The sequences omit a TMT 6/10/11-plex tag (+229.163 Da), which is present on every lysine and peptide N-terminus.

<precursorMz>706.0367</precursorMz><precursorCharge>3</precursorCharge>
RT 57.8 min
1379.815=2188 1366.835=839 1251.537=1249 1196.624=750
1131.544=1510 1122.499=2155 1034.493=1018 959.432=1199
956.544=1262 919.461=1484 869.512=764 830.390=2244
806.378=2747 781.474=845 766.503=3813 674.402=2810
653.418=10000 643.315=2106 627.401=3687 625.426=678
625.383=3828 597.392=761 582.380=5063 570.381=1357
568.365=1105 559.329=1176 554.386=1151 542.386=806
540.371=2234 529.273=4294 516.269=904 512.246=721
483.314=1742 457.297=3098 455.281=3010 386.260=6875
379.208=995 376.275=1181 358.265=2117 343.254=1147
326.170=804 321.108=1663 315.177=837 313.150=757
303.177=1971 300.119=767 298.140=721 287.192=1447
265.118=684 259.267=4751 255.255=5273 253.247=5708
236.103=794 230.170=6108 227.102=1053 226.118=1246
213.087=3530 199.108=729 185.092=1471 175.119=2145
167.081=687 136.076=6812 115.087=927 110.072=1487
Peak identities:
110.072,Imm-H
136.076,Imm-Y
175.119,y1
230.170,cleaved tag
287.192,b1
358.265,a2
379.208,y3
386.260,b2
483.314,b3
516.269,y4
554.386,a4
582.380,b4
625.426,a5
653.418,b5
766.503,b6
830.390,y7
959.432,y8
1122.499,y9
1251.537,y10
Leading candidate: GVPVALVEYEGEQHGFR
Match confidence: almost certain, 99%
Next best: none close
Modified residues: only the fixed ones
Elemental formula: C93[13C]4H147N24[15N]O28
Matched intensity: 42%
Cleavages seen: 13 of 16
Source protein: Peptidase S9 prolyl oligopeptidase catalytic domain-containing protein (KIW84_054972, A0A9D4WX24)
Organism: Pisum sativum
Measured neutral mass: 2115.088 Da
Stretches of unproven order: G11-Q13, G15-F16
Probably mixed in: LNIGPSSSPDIYNPEAGR (3+, m/z 706.03): y3 303.177, b2 457.297, y5 529.273, b3 570.381, b4 627.401, y6 643.315, y7 806.378, y8 919.461, y9 1034.493, y10 1131.544

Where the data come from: organism=Lathyrus oleraceus subsp. oleraceus. The proteins had been digested by trypsin. The instrument used was Q Exactive.